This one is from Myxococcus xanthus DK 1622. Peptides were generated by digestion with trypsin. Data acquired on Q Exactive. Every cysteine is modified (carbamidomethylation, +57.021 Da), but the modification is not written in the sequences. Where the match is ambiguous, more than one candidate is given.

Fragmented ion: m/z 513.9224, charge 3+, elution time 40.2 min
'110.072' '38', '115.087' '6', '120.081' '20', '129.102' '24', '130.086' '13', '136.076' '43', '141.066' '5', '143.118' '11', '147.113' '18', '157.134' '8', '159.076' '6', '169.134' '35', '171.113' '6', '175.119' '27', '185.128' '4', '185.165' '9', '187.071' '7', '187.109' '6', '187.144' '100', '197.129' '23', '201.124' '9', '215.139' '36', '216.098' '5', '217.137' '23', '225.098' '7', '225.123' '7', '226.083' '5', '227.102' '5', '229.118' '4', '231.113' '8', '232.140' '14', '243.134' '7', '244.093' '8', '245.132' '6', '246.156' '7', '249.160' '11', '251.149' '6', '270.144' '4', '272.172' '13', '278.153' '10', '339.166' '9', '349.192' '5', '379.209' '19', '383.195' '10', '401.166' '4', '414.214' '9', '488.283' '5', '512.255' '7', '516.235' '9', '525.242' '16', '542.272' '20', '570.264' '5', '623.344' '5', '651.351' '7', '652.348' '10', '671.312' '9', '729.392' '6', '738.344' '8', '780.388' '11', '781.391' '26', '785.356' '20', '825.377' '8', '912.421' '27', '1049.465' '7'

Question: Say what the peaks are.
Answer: {"110.072": "imm(H)", "129.102": "y1-18", "130.086": "y1-17", "136.076": "imm(Y)", "147.113": "y1", "187.144": "a2", "197.129": "b2-18", "215.139": "b2", "225.098": "HS internal", "227.102": "PE internal", "251.149": "LH internal", "278.153": "y2", "349.192": "y3", "401.166": "SSPE internal", "414.214": "YLH internal", "512.255": "y4", "516.235": "y9-18(2+)", "525.242": "y9(2+)", "738.344": "y6", "825.377": "y7", "912.421": "y8", "1049.465": "y9"}

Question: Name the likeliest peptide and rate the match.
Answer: TLYLHSSPEYAMK
Conf.: 99%

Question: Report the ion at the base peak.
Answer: m/z 187.144 is identified as a2, representing the first 2 residues (TL), charge 1+, minus CO.